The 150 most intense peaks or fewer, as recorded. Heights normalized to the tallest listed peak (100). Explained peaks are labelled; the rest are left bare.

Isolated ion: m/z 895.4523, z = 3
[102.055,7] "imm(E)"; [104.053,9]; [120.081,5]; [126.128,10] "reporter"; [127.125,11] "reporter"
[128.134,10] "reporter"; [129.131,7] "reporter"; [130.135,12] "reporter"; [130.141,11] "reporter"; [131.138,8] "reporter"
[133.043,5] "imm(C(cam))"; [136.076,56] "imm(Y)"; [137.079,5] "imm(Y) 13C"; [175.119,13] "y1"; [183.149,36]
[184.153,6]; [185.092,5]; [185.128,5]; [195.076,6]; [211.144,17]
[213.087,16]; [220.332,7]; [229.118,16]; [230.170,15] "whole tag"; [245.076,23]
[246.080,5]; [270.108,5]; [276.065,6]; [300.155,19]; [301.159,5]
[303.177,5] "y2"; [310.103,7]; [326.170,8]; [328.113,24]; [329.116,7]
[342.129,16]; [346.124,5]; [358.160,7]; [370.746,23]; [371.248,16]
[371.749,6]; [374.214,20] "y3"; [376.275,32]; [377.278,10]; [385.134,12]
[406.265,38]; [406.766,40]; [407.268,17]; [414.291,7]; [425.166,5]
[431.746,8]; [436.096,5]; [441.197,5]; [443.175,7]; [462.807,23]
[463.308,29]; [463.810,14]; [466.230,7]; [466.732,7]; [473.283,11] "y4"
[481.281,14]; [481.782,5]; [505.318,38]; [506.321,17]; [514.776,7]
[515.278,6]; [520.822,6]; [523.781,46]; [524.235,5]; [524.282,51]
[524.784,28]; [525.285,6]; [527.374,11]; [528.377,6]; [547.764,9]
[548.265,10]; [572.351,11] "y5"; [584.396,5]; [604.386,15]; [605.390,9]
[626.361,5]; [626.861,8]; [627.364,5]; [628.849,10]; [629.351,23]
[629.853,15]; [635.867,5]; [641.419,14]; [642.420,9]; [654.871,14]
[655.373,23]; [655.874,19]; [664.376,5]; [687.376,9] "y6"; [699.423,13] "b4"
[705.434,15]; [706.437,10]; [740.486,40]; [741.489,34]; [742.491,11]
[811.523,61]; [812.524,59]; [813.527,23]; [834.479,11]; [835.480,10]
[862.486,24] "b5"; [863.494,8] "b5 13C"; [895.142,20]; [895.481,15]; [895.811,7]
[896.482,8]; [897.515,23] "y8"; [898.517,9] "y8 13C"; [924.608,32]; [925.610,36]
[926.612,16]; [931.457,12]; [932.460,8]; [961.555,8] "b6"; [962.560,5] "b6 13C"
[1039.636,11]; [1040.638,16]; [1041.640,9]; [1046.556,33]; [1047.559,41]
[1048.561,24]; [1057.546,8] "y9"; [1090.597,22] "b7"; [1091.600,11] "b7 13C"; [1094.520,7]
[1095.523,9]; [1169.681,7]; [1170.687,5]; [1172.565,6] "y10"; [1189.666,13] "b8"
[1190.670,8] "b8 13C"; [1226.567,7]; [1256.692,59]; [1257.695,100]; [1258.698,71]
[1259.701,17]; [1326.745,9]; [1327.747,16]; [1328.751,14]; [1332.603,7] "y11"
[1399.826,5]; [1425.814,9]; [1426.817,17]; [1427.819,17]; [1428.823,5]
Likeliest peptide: [TMT6plex]-LIENYVEVYC[Carbamidomethyl]DC[Carbamidomethyl]PLDVVAQR [99%]
Mods: a TMT 6/10/11-plex tag on the N-terminus, carbamidomethylation on C10 and carbamidomethylation on C12
Chemical formula: C115[13C]4H187N28[15N]O37S2
Precursor error: +6.0 ppm
Explained intensity: 17%
Precursor neutral mass: 2683.335 Da
Order taken from the database: L1-N4, P13-L14
Further peaks fit a co-eluting peptide: [TMT6plex]-ALLGGVAIDETGVPLPDETVEK[TMT6plex], 3+, precursor 894.51. Ions: y1 376.28, b2 414.29, y2 505.32, b3 527.37, b4 584.40, y3 604.39, b5 641.42, y4 705.43, b6 740.49, b7 811.52, y5 834.48, b8 924.61, b9 1039.64, y7 1046.56, y9 1256.69, b12 1326.75, b13 1425.81

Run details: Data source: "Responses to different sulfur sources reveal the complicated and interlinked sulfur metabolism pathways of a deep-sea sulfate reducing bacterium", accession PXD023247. Species: Oceanidesulfovibrio marinus. Experimental condition: run type: fraction series; strain: CS1; material: cells. The protease used was trypsin. Data were collected with HCD fragmentation on Q Exactive Plus.